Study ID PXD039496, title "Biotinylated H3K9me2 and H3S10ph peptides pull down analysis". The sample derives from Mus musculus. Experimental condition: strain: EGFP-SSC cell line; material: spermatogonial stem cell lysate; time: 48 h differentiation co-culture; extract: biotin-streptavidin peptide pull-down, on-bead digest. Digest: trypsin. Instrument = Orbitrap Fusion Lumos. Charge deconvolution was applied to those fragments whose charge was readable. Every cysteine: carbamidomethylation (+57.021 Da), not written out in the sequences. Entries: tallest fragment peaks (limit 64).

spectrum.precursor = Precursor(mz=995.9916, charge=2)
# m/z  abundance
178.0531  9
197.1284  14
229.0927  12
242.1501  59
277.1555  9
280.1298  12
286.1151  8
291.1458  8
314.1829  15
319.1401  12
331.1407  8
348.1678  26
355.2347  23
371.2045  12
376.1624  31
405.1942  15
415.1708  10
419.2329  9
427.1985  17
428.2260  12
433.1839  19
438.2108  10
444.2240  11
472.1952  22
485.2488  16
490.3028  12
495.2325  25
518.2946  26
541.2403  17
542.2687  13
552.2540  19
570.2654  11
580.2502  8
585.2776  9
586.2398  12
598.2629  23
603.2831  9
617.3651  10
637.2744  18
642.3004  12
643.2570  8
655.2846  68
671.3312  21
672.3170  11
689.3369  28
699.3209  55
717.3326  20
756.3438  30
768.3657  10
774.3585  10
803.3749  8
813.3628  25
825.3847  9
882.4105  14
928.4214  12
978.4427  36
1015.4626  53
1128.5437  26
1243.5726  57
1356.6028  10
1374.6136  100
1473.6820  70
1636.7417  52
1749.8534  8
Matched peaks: 671.3312 (y6), 928.4214 (y8), 1015.4626 (y9), 1128.5437 (y10), 1243.5726 (y11), 1374.6136 (y12), 1473.6820 (y13), 1636.7417 (y14), 1749.8534 (y15), 242.1501 (b3), 355.2347 (b4), 518.2946 (b5), 617.3651 (b6), 1356.6028 (y12-H2O), 490.3028 (a5)
Possible peptides:
1) AAVLYVMDLSEQCGHGLK - 0.99
Molecular formula: C86H139N23O27S2 | Explained intensity: 39% | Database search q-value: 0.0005 | Organism: Mus musculus | Measured neutral mass: 1989.969 Da | Residues the ladder does not order: A1-V3, E11-Q12, C13-K18